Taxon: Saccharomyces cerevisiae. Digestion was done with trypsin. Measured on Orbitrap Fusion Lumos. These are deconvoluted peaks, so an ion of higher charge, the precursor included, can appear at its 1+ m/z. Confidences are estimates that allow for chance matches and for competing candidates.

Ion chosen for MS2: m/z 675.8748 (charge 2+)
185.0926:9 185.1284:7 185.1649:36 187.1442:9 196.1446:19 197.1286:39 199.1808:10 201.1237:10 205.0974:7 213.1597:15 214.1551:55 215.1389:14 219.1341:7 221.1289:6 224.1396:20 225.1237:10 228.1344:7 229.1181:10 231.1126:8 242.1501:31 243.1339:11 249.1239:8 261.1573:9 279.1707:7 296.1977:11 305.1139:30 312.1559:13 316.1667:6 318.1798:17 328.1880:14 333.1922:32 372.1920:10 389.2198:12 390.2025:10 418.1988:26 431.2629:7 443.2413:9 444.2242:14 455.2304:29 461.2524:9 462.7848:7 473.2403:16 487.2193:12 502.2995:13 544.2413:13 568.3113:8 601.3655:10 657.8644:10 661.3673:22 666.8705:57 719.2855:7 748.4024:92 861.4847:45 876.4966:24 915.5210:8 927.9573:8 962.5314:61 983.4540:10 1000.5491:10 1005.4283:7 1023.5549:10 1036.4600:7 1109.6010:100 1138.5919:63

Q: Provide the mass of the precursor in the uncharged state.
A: Neutral mass: 1349.735 Da; formula: (m/z − 1.00728) × 2.

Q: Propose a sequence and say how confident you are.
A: QLFTLSSLQWK, 99%

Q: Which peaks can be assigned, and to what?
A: 1109.60 = y9; 748.40 = y6; 962.53 = y8; 666.87 = precursor-H2O++; 214.16 = a2; 861.48 = y7; 197.13 = internal TL-H2O; 333.19 = y2; 242.15 = b2; 661.37 = y5; 224.14 = b2-H2O; 473.24 = b4-NH3; 444.22 = y3-NH3; 215.14 = internal TL; 389.22 = b3; 201.12 = internal LS; 1000.55 = b9-H2O; 372.19 = b3-NH3; 225.12 = b2-NH3; 187.14 = internal TL-CO; 461.25 = y3; 443.24 = y3-H2O; 231.11 = internal FT-H2O; 249.12 = internal FT; 221.13 = internal FT-CO; 316.17 = y2-NH3

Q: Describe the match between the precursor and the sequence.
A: The calculated m/z is 675.8744, so the error is +0.5 ppm.

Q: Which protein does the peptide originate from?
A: Nucleolar pre-ribosomal-associated protein 2 (URB2, P47108), residues 410 to 420.